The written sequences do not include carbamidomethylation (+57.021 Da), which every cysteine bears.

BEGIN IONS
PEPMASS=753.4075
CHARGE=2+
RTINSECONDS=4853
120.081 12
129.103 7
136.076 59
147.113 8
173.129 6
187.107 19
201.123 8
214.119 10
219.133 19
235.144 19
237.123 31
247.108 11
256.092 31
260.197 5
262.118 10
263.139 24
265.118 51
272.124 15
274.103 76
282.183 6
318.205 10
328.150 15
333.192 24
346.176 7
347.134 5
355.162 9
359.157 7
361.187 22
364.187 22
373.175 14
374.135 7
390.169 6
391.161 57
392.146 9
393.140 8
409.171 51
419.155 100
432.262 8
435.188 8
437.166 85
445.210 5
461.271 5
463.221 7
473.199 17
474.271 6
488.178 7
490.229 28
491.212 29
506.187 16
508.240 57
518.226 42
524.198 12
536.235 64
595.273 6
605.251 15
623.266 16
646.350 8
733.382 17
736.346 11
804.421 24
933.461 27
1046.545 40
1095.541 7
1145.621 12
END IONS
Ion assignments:
ion	m/z
y1 +K	147.11
y2 +L	260.20
y4 +SN	461.27
y6 +GQ	646.35
y7 +S	733.38
y8 +A	804.42
y9 +E	933.46
y10 +L	1046.55
y11 +V	1145.62
b3 +VGG	214.12
b4 +F	361.19
a2	129.10
a4	333.19
F immonium	120.08
Ranking:
1. VGGFVLEASGQSNLK	0.90
Monoisotopic mass: 1504.7886 Da

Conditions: The proteins had been digested by trypsin. The method of fragmentation was HCD.